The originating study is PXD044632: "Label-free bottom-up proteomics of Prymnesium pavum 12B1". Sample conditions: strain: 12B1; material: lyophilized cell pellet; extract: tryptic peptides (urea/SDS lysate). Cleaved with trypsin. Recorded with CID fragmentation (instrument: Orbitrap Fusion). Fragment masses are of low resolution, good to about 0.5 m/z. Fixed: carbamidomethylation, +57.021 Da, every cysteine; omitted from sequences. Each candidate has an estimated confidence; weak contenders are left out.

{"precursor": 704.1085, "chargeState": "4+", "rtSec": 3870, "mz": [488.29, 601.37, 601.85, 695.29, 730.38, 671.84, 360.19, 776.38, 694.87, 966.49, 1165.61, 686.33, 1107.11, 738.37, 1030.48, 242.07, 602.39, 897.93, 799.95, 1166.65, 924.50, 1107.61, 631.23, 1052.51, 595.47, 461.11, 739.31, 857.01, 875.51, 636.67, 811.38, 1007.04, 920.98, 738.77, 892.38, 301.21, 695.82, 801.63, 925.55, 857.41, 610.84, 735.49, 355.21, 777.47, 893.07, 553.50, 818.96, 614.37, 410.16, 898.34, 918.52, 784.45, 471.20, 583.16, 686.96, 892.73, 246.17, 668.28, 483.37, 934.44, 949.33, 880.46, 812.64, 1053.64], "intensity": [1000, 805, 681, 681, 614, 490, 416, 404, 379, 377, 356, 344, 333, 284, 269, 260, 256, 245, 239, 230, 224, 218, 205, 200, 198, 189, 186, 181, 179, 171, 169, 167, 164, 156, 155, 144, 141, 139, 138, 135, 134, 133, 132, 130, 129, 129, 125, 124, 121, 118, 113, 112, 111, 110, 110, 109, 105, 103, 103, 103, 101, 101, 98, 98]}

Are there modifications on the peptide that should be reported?
No, there is none to report.

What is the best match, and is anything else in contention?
{"GETHVPVVVGARPGIENAGGDAEIQNAR": 0.99}

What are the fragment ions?
y2 246.17, y5++ 301.21, y3 360.19, y4-NH3 471.20, y4 488.29, y5 601.37, b12++ 601.85, b21+++ 671.84, y6 730.38, b15++ 735.49, b24+++ 776.38, b16++ 799.95, b17++ or b26+++ 857.01, b18++ 892.38, b9 918.52, b19++ 920.98, b21++ 1007.04, y10 1030.48, b23++ 1107.11